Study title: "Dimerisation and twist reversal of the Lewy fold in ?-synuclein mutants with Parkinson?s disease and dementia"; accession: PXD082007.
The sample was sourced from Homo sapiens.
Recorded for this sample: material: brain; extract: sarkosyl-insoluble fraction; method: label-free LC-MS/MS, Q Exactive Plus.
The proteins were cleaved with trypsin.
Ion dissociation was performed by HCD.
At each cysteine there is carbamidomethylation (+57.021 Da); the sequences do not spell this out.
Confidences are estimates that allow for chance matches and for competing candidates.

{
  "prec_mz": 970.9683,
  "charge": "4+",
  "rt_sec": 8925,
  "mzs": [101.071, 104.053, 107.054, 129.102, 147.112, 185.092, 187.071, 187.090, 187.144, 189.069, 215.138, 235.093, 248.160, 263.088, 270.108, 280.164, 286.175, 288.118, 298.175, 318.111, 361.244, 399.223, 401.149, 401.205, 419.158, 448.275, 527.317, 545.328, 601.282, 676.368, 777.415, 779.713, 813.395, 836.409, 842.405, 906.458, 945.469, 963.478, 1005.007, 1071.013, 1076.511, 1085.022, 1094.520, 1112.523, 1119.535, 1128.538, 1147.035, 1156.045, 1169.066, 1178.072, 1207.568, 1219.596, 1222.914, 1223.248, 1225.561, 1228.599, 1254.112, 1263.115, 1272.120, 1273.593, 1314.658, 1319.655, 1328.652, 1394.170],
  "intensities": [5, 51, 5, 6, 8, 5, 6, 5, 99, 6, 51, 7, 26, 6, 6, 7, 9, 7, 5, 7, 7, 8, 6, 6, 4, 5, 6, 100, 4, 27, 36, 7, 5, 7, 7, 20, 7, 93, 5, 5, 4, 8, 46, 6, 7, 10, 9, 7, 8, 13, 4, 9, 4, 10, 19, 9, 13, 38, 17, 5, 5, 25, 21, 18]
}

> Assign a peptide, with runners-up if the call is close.
1. TLADAEGDVFRGLQVVEHACSVTSLMMGETMPSITK (0.99)

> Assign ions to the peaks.
101.071 immonium Q; 104.053 immonium M; 129.102 y1-H2O; 147.112 y1; 185.092 int PS; 187.071 int AD; 187.144 a2; 189.069 int MG; 215.138 b2; 235.093 int MM-CO; 248.160 y2; 263.088 int MM; 270.108 int GET-H2O; 280.164 int PSI-H2O; 286.175 b3; 288.118 int GET; 298.175 int PSI; 318.111 int MGE; 361.244 y3; 399.223 int PSIT; 401.205 b4; 419.158 int MGET; 448.275 y4; 527.317 y5-H2O; 545.328 y5; 601.282 b6; 676.368 y6; 777.415 y7; 813.395 y15(2+); 906.458 y8; 945.469 y9-H2O; 963.478 y9; 1005.007 b19(2+); 1076.511 y10-H2O; 1085.022 b20(2+); 1094.520 y10; 1119.535 b21-H2O(2+); 1128.538 b21(2+); 1169.066 b22-H2O(2+); 1178.072 b22(2+); 1219.596 b23-H2O(2+); 1222.914 y34(3+); 1223.248 y34(3+) isotope; 1225.561 y11; 1228.599 b23(2+); 1263.115 b24-H2O(2+); 1272.120 b24(2+); 1319.655 b25-H2O(2+); 1328.652 b25(2+); 1394.170 b26(2+)

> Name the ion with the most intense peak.
Peak m/z 545.328 -> y5: the last 5 residues (PSITK), charge 1+.

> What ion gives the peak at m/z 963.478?
m/z 963.478, ion y9, the last 9 residues (GETMPSITK), charge 1+.

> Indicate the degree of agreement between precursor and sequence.
By calculation the m/z is 970.9702, which means an error of -1.9 ppm.